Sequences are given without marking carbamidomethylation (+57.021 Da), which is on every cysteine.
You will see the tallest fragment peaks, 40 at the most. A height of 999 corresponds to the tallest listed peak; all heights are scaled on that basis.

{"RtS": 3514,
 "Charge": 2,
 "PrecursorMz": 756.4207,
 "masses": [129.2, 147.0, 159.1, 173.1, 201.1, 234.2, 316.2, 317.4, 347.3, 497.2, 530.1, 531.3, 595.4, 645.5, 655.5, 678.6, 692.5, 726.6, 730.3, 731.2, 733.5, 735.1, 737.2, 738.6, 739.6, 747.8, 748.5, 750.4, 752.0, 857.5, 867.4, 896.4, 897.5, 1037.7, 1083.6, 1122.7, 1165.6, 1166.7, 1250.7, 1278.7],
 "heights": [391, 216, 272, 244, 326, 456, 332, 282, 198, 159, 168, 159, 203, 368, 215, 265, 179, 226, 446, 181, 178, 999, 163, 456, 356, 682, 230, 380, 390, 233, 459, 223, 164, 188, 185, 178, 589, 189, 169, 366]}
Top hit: (+43.01)-LGWVRPDLGQLSK
Conf.: moderate
Peak labels: 147.0 y1, 234.2 y2, 347.3 y3, 645.5 y6, 857.5 y8, 678.6 y12²⁺, 655.5 b5, 867.4 b7, 1037.7 b9, 1165.6 b10, 1278.7 b11, 129.2 a1, 1250.7 a11, 747.8 parent-H2O²⁺, 159.1 imm(W), 1166.7 b10 iso1

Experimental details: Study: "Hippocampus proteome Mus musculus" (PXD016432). The sample under study is from Mus musculus. The digest was prepared with trypsin. Spectra were acquired by HCD fragmentation; the instrument was Orbitrap Fusion ETD. Fragment tolerance: 0.5 m/z.